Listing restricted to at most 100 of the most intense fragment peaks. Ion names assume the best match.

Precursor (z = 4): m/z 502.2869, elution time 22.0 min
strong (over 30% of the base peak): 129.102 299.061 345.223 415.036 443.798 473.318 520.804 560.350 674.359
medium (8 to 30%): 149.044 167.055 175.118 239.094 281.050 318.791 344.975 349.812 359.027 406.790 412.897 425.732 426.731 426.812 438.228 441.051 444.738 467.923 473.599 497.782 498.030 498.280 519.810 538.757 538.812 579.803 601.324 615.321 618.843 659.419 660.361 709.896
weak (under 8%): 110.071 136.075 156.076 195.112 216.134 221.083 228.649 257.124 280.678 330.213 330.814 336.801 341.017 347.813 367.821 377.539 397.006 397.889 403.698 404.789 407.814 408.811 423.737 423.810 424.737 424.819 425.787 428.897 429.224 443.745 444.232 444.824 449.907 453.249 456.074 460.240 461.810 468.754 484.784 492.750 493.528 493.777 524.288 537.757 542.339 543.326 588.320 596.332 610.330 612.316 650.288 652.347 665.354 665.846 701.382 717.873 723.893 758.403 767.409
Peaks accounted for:
ion	m/z
y1	175.118
y3	345.223
y4	473.318
y5	560.350
y5^2	280.678
y6	659.419
y6^2	330.213
b5	650.288
b6^2	403.698
b7^2	460.240
b8^2	524.288
b10^2	610.330
b11^2	674.359
b11^3	449.907
b12^2	723.893
b13^2	767.409
y4-NH3^2	228.649
y5-H2O	542.339
y5-NH3	543.326
b10-H2O^2	601.324
b11-H2O^2	665.354
b11-NH3^2	665.846
b13-H2O^2	758.403
parent-H2O^4	497.782
parent-NH3^4	498.030
immonium Y	136.075
parent-NH3^4 13C	498.280
Assignment: SNRYERLKATQVSKGIR
ID confidence: firm, 99%
Mods: none
Molecular formula: C85H148N30O26
Share of listed intensity explained: 31%
Bonds covered: 10 of 16
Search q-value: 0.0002
Protein match: Gelsolin (GSN, P06396)
Protein positions: 232-248
Organism: Homo sapiens
Observed mass: 2005.118 Da
Order not fixed by the main ion series: S1-E5, A9-T10, G15-I16

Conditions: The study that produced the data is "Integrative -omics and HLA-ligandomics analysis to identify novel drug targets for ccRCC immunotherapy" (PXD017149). Source species: Homo sapiens. Experimental condition: material: tumor tissue; clinical group: clear cell renal cell carcinoma; extract: HLA class II peptides (Tü39 and L243 immunoprecipitation). The peptides were not produced by a protease digestion step. Instrument: LTQ Orbitrap, HCD.